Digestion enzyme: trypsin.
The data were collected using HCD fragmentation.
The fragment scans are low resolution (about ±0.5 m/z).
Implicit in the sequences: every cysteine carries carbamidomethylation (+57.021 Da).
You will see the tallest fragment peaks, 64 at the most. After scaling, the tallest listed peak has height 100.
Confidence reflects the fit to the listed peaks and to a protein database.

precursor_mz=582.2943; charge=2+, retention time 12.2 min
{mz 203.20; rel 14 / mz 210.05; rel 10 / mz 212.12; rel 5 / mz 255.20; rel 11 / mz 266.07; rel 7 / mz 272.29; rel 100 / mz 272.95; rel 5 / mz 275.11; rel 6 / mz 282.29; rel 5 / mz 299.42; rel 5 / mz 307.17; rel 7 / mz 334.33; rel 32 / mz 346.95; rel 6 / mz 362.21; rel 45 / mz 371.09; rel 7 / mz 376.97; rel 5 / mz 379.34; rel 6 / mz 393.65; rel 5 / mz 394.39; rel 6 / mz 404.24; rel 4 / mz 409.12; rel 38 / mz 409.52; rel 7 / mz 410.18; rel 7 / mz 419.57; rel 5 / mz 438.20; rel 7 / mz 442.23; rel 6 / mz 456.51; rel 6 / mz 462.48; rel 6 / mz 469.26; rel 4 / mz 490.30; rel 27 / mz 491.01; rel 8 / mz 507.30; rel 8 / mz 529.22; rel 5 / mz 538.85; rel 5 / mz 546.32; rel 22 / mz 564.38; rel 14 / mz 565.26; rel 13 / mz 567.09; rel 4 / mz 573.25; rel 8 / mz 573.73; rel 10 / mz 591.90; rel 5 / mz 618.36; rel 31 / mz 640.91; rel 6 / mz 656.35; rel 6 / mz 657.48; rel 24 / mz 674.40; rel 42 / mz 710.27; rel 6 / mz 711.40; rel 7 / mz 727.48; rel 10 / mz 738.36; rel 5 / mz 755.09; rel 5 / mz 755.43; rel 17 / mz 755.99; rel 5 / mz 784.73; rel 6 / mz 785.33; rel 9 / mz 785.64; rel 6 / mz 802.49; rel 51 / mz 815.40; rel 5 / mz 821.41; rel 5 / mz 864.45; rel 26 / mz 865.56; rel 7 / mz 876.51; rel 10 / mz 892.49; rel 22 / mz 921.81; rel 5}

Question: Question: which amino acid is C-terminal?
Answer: R, arginine.

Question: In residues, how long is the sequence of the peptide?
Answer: Residue count: 9.

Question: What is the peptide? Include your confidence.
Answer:
1) (pyro)-QLHQQHHPR | 99%

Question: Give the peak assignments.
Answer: y2-17 at 255.20, y2 at 272.29, a3 at 334.33, b3 at 362.21, y3 at 409.12, b4 at 490.30, y4 at 546.32, b5 at 618.36, y5-18 at 656.35, y5 at 674.40, b6-17 at 738.36, b6 at 755.43, y6 at 802.49, a7 at 864.45, b7 at 892.49

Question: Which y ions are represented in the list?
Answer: y2, y3, y4, y5 and y6.

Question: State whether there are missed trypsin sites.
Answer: No missed sites.

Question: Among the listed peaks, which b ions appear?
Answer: b3, b4, b5, b6 and b7.

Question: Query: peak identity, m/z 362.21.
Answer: m/z 362.21 is assigned as b3, that is, the first 3 residues (QLH), charge 1+.